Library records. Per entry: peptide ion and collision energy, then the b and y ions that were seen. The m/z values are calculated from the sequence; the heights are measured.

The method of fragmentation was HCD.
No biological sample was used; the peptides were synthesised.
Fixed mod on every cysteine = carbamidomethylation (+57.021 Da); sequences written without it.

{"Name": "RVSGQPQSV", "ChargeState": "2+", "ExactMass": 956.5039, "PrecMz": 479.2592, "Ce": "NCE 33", "mz_values": [118.086,205.118,256.177,264.648,333.177,343.209,400.230,420.720,430.230,528.289,625.342,753.400,840.432], "intensity_values": [70,190,20,40,10,20,70,30,70,999,20,270,40], "annotation": ["y1","y2","b2","b5²⁺","y3","b3","b4","b8²⁺","y4","b5","b6","b7","b8"]}

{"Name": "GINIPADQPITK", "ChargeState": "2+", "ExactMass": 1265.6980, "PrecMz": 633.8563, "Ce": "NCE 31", "mz_values": [147.113,171.113,248.160,285.156,398.240,435.240,458.297,586.356,701.383,772.420,869.473,982.557,1096.600], "intensity_values": [20,130,30,669,60,140,150,60,30,50,999,40,30], "annotation": ["y1","b2","y2","b3","b4","y8²⁺","y4","y5","y6","y7","y8","y9","y10"]}

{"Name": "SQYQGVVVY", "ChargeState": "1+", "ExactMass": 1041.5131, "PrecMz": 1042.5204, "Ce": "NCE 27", "mz_values": [216.098,281.150,379.161,380.218,507.220,564.241,663.310,664.366,762.378,827.430,861.446], "intensity_values": [709,60,360,20,270,490,999,70,709,50,230], "annotation": ["b2","y2","b3","y3","b4","b5","b6","y6","b7","y7","b8"]}

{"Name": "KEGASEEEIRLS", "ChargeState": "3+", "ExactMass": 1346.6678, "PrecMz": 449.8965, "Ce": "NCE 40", "mz_values": [106.050,219.134,244.663,258.145,315.166,375.235,386.203,473.235,488.319,602.278,617.362,731.321,746.404,860.363], "intensity_values": [200,80,20,100,60,539,140,160,999,180,629,70,270,20], "annotation": ["y1","y2","y4²⁺","b2","b3","y3","b4","b5","y4","b6","y5","b7","y6","b8"]}

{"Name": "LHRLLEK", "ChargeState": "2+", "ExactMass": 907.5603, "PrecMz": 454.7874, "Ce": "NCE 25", "mz_values": [147.113,251.150,276.155,317.213,381.735,389.239,398.245,407.251,502.324,520.335,633.419,658.425,762.462,795.484], "intensity_values": [709,300,220,90,509,180,989,40,40,80,440,420,999,120], "annotation": ["y1","b2","y2","b5²⁺","b6²⁺","y3","y6²⁺","b3","y4","b4","b5","y5","b6","y6"]}

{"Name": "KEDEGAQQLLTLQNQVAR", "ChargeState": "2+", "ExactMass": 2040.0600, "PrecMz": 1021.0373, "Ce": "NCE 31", "mz_values": [175.119,246.156,258.145,345.224,373.172,473.283,502.214,587.326,630.273,715.385,758.332,828.469,886.390,929.516,999.474,1042.600,1112.558,1155.684,1213.606,1283.743,1411.802,1482.839,1539.860,1668.903,1912.972], "intensity_values": [260,150,90,110,240,100,160,320,230,529,180,430,150,999,230,749,180,579,80,420,360,110,240,120,60], "annotation": ["y1","y2","b2","y3","b3","y4","b4","y5","b6","y6","b7","y7","b8","y8","b9","y9","b10","y10","b11","y11","y12","y13","y14","y15","y17"]}